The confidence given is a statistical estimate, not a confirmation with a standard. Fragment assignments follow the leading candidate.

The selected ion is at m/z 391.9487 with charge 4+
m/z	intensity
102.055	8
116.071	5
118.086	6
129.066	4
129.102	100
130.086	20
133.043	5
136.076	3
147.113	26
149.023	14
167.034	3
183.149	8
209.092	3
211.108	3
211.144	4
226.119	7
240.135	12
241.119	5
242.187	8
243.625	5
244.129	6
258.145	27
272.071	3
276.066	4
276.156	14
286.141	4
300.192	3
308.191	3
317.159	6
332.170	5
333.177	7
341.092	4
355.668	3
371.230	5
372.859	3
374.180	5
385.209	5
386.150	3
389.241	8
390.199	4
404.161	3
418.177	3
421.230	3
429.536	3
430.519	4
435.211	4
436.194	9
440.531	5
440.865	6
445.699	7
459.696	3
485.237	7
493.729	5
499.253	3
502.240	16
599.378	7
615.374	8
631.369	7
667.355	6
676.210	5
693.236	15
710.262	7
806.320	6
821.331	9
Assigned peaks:
| m/z | ion |
|---|---|
| 147.113 | y_1 +K |
| 276.156 | y_2 +E |
| 389.241 | y_3 +I |
| 693.236 | b_5 |
| 821.331 | b_6 +K |
| 129.102 | y_1-H2O |
| 130.086 | y_1-NH3 |
| 258.145 | y_2-H2O |
| 371.230 | y_3-H2O |
| 676.210 | b_5-NH3 |
| 102.055 | imm E |
| 136.076 | imm Y |
Potential peptides: {"[Acetyl]-EN[Deamidated]YENKIKNIEK": 0.50, "[Acetyl]-ENYEN[Deamidated]KIKNIEK": 0.35}
These differ only in where the modification sits.
Observed mass: 1563.766 Da

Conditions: Taxon: Borreliella burgdorferi.